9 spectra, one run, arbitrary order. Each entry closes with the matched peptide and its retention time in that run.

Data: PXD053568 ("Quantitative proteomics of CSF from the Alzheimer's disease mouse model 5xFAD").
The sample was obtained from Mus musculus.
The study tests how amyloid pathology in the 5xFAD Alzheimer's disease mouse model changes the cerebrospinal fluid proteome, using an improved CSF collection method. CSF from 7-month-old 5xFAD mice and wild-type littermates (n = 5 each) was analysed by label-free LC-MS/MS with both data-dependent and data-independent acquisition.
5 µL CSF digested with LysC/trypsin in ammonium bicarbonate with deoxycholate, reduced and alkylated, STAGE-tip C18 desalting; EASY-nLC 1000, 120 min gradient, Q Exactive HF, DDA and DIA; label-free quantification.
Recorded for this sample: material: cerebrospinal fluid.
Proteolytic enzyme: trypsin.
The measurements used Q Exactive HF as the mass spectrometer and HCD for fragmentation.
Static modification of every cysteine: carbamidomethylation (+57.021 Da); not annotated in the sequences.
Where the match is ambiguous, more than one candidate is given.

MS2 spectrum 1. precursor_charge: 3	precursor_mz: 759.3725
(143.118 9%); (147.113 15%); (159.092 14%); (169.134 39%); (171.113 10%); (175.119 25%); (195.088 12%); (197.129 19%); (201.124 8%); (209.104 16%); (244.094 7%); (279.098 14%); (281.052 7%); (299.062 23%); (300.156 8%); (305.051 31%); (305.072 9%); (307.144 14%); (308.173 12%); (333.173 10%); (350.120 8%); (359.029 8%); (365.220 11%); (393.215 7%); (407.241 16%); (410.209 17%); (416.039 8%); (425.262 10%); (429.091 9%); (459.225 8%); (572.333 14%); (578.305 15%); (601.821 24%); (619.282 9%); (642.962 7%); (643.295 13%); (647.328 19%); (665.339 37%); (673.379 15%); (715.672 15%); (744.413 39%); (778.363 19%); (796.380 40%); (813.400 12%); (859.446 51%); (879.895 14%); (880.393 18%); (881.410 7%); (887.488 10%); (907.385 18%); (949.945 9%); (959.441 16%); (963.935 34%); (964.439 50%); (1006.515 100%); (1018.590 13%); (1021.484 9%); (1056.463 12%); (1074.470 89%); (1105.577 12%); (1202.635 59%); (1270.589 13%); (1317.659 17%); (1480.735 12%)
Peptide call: HGIVGNSMYDPVFDATFHLR (confidence 0.99)
Ions assigned:
- int(GI-CO), 143.118
- int(PV-CO), 169.134
- int(GI), 171.113
- y1, 175.119
- b2, 195.088
- int(PV), 197.129
- int(YD), 279.098
- b3, 308.173
- b7²⁺, 333.173
- b4, 407.241
- y3, 425.262
- int(DPVF), 459.225
- y4, 572.333
- b6, 578.305
- y10²⁺, 601.821
- b7-H2O, 647.328
- b7, 665.339
- y5, 673.379
- y6, 744.413
- b8-H2O, 778.363
- b8, 796.380
- y7, 859.446
- b9, 959.441
- y8, 1006.515
- b10-H2O, 1056.463
- b10, 1074.470
- y9, 1105.577
- y10, 1202.635
- b12, 1270.589
- y11, 1317.659
- y12, 1480.735
Retention time: 95.2 min

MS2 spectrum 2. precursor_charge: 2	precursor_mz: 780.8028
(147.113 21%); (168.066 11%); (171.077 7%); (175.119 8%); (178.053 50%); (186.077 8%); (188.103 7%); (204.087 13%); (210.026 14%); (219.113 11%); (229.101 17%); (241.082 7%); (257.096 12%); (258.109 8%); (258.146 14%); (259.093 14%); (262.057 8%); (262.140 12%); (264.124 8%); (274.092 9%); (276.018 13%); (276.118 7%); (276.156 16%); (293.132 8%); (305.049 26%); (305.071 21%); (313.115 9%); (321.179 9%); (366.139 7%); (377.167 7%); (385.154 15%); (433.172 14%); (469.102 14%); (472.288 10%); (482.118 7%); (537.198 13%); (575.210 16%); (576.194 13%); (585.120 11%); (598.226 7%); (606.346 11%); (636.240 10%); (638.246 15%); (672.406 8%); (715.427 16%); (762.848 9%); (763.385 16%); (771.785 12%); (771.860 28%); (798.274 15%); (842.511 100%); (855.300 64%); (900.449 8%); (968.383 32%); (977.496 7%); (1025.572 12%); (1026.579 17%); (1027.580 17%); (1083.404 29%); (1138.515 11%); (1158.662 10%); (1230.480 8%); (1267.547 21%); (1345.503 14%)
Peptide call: QSDFDLGCTCDDK (confidence 0.99)
Ions assigned:
- y1, 147.113
- a2, 188.103
- y2, 262.140
- b3-H2O, 313.115
- y3, 377.167
- y4, 537.198
- b5-H2O, 575.210
- b5-NH3, 576.194
- y5, 638.246
- y6, 798.274
- y7, 855.300
- y8, 968.383
- y9, 1083.404
- y10, 1230.480
- y11, 1345.503
Retention time: 47.2 min

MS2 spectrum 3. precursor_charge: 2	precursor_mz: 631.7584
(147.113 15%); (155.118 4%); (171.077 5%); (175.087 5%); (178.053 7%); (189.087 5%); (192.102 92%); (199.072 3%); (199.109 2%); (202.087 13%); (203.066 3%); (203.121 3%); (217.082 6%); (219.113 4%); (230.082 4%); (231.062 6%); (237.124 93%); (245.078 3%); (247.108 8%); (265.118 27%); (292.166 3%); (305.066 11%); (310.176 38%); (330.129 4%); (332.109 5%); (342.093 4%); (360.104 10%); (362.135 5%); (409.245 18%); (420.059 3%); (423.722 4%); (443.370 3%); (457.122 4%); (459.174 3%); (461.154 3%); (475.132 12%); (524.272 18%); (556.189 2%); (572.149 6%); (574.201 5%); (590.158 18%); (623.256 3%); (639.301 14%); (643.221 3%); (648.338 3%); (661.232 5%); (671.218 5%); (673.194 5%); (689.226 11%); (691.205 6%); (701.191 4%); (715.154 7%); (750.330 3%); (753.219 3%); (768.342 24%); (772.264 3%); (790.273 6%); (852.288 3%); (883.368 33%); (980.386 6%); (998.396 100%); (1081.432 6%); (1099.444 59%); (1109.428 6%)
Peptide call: YTDDEDDVYK (confidence 0.99)
Ions assigned:
- y1, 147.113
- int(TD-CO), 189.087
- int(TD-H2O), 199.072
- int(DD-CO), 203.066
- int(TD), 217.082
- int(DD), 231.062
- a2, 237.124
- int(DE), 245.078
- b2-H2O, 247.108
- b2, 265.118
- y2-H2O, 292.166
- y2, 310.176
- int(DDV), 330.129
- int(TDD), 332.109
- int(DDE-H2O), 342.093
- int(DDE), 360.104
- b3-H2O, 362.135
- y3, 409.245
- int(EDDV), 459.174
- int(TDDE), 461.154
- int(DDED), 475.132
- y4, 524.272
- y5, 639.301
- y6-H2O, 750.330
- y6, 768.342
- y7, 883.368
- y8-H2O, 980.386
- y8, 998.396
- y9-H2O, 1081.432
- y9, 1099.444
Retention time: 33.9 min

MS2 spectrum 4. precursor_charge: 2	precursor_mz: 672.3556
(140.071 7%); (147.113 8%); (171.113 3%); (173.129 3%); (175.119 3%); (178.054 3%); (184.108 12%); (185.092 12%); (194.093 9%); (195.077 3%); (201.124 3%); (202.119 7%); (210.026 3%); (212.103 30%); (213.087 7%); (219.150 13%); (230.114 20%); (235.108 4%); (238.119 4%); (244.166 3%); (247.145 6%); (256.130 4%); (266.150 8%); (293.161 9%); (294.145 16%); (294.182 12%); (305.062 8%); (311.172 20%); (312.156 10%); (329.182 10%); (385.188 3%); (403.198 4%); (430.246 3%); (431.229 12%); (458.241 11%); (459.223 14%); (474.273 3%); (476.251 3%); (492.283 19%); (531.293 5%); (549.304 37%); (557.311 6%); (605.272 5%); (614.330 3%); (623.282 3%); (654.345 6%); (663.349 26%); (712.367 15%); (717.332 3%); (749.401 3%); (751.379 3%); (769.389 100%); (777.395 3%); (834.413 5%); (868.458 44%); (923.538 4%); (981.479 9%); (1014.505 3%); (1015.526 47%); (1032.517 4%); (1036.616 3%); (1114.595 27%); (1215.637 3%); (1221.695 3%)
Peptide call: QTVFVGYGPTFK (confidence 0.99)
Ions assigned:
- y1, 147.113
- int(TV-CO), 173.129
- int(TV), 201.124
- a2, 202.119
- b2-H2O, 212.103
- b2-NH3, 213.087
- int(VF-CO), 219.150
- b2, 230.114
- int(GPT-H2O), 238.119
- int(VF), 247.145
- int(GPT), 256.130
- y2, 294.182
- b3-H2O, 311.172
- b3-NH3, 312.156
- b3, 329.182
- int(GPTF), 403.198
- b4-H2O, 458.241
- b4-NH3, 459.223
- y4-H2O, 474.273
- b4, 476.251
- y4, 492.283
- y5-H2O, 531.293
- y5, 549.304
- b5-H2O, 557.311
- b6-H2O, 614.330
- p-H2O²⁺, 663.349
- y6, 712.367
- y7-H2O, 751.379
- y7, 769.389
- b7-H2O, 777.395
- b8-H2O, 834.413
- y8, 868.458
- y9, 1015.526
- b10-H2O, 1032.517
- y10, 1114.595
- y11, 1215.637
Retention time: 75.9 min

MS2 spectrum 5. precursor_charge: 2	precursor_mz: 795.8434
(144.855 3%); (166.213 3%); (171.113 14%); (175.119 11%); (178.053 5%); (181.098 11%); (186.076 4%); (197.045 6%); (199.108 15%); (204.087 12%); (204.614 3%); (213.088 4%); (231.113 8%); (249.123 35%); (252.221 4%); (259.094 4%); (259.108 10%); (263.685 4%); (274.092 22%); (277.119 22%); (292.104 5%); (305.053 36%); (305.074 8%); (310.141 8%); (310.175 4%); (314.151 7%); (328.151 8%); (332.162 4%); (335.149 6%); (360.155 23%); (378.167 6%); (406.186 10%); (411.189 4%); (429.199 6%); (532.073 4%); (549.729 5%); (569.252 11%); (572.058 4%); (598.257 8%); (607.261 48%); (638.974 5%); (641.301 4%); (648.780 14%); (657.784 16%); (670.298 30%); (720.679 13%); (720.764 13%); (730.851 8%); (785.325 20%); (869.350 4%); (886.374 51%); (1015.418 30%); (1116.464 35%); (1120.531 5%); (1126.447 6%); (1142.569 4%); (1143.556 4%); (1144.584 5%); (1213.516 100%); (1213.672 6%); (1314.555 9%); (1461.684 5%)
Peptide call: EFTPTETDTYACR (confidence 0.99)
Ions assigned:
- int(TP-CO), 171.113
- y1, 175.119
- int(TP-H2O), 181.098
- int(TP), 199.108
- a2, 249.123
- b2-H2O, 259.108
- b2, 277.119
- int(PTE-H2O), 310.141
- int(PTE), 328.151
- y2, 335.149
- b3-H2O, 360.155
- b3, 378.167
- y3, 406.186
- int(TPTE), 429.199
- y9-H2O²⁺, 549.729
- y4, 569.252
- y10-H2O²⁺, 598.257
- y10²⁺, 607.261
- y11-H2O²⁺, 648.780
- y11²⁺, 657.784
- y5, 670.298
- y6, 785.325
- y7-NH3, 869.350
- y7, 886.374
- y8, 1015.418
- y9, 1116.464
- y10, 1213.516
- y11, 1314.555
Retention time: 48.2 min

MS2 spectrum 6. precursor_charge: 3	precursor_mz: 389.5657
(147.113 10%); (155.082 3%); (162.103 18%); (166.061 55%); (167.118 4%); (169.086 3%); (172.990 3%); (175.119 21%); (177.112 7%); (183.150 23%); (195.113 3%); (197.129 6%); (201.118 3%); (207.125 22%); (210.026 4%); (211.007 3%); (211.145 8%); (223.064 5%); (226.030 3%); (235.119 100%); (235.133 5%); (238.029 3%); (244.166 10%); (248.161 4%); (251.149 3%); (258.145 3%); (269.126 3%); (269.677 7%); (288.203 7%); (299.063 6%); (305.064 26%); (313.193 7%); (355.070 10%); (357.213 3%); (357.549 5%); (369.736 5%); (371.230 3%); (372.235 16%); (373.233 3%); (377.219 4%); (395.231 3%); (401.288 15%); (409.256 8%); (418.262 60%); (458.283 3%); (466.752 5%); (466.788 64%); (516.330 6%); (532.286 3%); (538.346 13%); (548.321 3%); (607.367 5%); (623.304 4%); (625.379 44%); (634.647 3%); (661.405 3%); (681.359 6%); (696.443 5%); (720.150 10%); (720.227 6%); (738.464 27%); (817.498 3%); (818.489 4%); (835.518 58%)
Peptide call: PHPPLSHLLR (confidence 0.99)
Ions assigned:
- int(PP-CO), 167.118
- y1, 175.119
- int(PL-CO), 183.150
- int(PP), 195.113
- a2, 207.125
- int(PL), 211.145
- b2, 235.119
- int(HL), 251.149
- y4²⁺, 269.677
- y2, 288.203
- y5²⁺, 313.193
- y9³⁺, 357.213
- y6²⁺, 369.736
- int(PPLS), 395.231
- y3, 401.288
- y7-H2O²⁺, 409.256
- y7²⁺, 418.262
- y8²⁺, 466.788
- int(PPLSH), 532.286
- y4, 538.346
- int(PLSHL), 548.321
- y5-H2O, 607.367
- y5, 625.379
- int(PLSHLL), 661.405
- y6, 738.464
- y7-H2O, 817.498
- y7-NH3, 818.489
- y7, 835.518
Retention time: 44.1 min

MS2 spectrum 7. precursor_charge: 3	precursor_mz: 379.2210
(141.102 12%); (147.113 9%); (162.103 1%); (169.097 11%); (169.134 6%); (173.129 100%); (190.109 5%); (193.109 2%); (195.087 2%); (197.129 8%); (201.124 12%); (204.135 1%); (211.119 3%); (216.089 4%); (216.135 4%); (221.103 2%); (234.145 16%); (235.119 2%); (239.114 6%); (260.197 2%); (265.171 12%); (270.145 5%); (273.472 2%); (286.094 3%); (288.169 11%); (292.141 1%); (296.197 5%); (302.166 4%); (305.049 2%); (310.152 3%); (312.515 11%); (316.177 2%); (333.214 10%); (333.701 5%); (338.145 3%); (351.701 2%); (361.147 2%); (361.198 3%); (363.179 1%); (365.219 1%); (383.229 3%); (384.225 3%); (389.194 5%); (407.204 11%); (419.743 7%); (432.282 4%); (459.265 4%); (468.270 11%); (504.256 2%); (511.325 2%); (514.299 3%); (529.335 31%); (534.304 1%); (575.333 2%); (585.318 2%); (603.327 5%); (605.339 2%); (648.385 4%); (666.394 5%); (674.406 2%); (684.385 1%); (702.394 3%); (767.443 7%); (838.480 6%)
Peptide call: SLPATHPVVSK (confidence 0.99)
Ions assigned:
- int(PA-CO), 141.102
- y1, 147.113
- int(PA), 169.097
- int(PV-CO), 169.134
- a2, 173.129
- int(PV), 197.129
- b2, 201.124
- int(TH-CO), 211.119
- y2-H2O, 216.135
- int(TH-H2O), 221.103
- y2, 234.145
- int(HP), 235.119
- int(TH), 239.114
- y5²⁺, 265.171
- int(PAT), 270.145
- int(ATH-H2O), 292.141
- int(PVV), 296.197
- int(ATH), 310.152
- y9³⁺, 312.515
- y3, 333.214
- y6²⁺, 333.701
- int(LPAT), 383.229
- y7²⁺, 384.225
- int(PATH), 407.204
- y8²⁺, 419.743
- y4, 432.282
- y9-H2O²⁺, 459.265
- y9²⁺, 468.270
- int(PATHP), 504.256
- y5-H2O, 511.325
- y5, 529.335
- int(PATHPV), 603.327
- y6-H2O, 648.385
- y6, 666.394
- y7, 767.443
- y8, 838.480
Retention time: 30.2 min

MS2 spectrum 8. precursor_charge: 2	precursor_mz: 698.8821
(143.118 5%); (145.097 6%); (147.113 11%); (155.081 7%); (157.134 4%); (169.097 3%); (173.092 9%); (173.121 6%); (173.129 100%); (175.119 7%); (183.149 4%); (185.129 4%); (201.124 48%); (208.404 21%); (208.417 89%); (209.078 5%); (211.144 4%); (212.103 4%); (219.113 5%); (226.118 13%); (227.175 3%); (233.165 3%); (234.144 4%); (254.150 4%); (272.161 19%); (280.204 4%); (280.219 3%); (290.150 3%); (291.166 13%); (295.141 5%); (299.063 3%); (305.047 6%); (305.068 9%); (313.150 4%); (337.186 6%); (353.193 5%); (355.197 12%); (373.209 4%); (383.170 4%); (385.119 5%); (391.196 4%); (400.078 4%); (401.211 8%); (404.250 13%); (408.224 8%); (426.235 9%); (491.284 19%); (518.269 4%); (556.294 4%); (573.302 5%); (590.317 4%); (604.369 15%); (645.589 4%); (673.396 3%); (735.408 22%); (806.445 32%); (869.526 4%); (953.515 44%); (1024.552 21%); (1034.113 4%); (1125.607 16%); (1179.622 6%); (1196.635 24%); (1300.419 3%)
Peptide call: SIATAFAMLSLGSK (confidence 0.99)
Ions assigned:
- int(AT-CO), 145.097
- y1, 147.113
- int(AT-H2O), 155.081
- int(IA-CO), 157.134
- int(AT), 173.092
- a2, 173.129
- int(IA), 185.129
- b2, 201.124
- int(AF), 219.113
- y2, 234.144
- b3-H2O, 254.150
- b3, 272.161
- int(AFA), 290.150
- y3, 291.166
- b4-H2O, 355.197
- b4, 373.209
- int(ATAF), 391.196
- y4, 404.250
- b5-H2O, 426.235
- y5, 491.284
- b6-H2O, 573.302
- y6, 604.369
- y7, 735.408
- y8, 806.445
- y9, 953.515
- y10, 1024.552
- y11, 1125.607
- y12, 1196.635
Retention time: 106.7 min

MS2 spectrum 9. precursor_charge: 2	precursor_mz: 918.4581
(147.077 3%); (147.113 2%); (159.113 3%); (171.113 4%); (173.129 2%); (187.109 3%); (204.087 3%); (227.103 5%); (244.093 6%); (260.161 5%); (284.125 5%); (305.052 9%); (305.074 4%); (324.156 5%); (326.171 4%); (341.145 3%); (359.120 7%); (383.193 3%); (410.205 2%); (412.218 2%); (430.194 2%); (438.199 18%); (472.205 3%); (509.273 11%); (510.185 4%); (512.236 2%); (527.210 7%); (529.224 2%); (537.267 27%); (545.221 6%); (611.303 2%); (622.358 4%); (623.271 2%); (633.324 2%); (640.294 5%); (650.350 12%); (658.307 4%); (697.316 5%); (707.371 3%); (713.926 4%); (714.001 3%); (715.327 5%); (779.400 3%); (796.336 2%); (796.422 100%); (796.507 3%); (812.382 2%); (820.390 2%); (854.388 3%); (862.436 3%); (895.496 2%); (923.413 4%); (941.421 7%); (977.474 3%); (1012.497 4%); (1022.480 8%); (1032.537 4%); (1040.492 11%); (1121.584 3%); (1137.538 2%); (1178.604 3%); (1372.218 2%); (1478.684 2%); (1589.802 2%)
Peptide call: SVDQDLGPEVPPENVLGA (confidence 0.99)
Ions assigned:
- y2, 147.077
- a2, 159.113
- int(LG), 171.113
- b2, 187.109
- int(PE), 227.103
- int(DQ), 244.093
- y3, 260.161
- b3-H2O, 284.125
- int(PPE), 324.156
- int(PEV), 326.171
- int(PEN), 341.145
- int(DQD), 359.120
- int(DLGP), 383.193
- b4, 430.194
- int(PPEN), 438.199
- int(DQDL), 472.205
- b5-H2O, 527.210
- int(PPENV), 537.267
- b5, 545.221
- b6-H2O, 640.294
- int(PPENVL), 650.350
- b6, 658.307
- b7-H2O, 697.316
- b7, 715.327
- y8-NH3, 779.400
- y8, 796.422
- b8, 812.382
- y9, 895.496
- b9-H2O, 923.413
- b9, 941.421
- a10, 1012.497
- b10-H2O, 1022.480
- b10, 1040.492
- y11, 1121.584
- b11, 1137.538
- y12, 1178.604
Retention time: 91.9 min